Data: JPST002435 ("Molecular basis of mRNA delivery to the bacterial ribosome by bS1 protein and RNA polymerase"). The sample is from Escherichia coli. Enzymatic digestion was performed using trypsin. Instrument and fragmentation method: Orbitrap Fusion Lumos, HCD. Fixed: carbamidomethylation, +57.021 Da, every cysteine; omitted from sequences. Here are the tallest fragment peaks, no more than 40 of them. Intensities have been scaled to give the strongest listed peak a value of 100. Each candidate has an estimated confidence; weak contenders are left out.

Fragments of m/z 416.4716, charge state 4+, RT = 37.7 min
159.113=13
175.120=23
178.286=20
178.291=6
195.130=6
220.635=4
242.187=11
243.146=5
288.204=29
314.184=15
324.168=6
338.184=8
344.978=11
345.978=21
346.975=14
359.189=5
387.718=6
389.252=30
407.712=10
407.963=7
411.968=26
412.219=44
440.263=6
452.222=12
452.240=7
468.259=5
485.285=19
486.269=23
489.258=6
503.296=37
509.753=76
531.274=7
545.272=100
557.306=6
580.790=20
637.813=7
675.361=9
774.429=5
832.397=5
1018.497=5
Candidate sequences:
1. SVHITHVEDAANTLR [near certain]
Chemical formula: C70H115N23O24
Theoretical neutral mass: 1661.8485 Da
Backbone bonds with an ion: 10 of 14
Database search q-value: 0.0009
From protein: D-tagatose-1,6-bisphosphate aldolase subunit GatZ (gatZ, Q8X7H4)
Cleavage: one end was not made by the enzyme
Order not fixed by the main ion series: S1-H3, I4-H6
Fragment ions: b10^2+ (545.272); b9^2+ (509.753); precursor-NH3^4+ (412.219); y4 (503.296); y3 (389.252); y2 (288.204); precursor-H2O^4+ (411.968); y1 (175.120); y4-NH3 (486.269); b11^2+ (580.790); y4-H2O (485.285); y6-H2O^2+ (314.184); a2 (159.113); b6 (675.361); b6^2+ (338.184); b8^2+ (452.240); b12^2+ (637.813); y5-NH3 (557.306); b3 (324.168); y3^2+ (195.130); internal HITH (489.258); b7^2+ (387.718); y4-H2O^2+ (243.146); b9 (1018.497); b7 (774.429)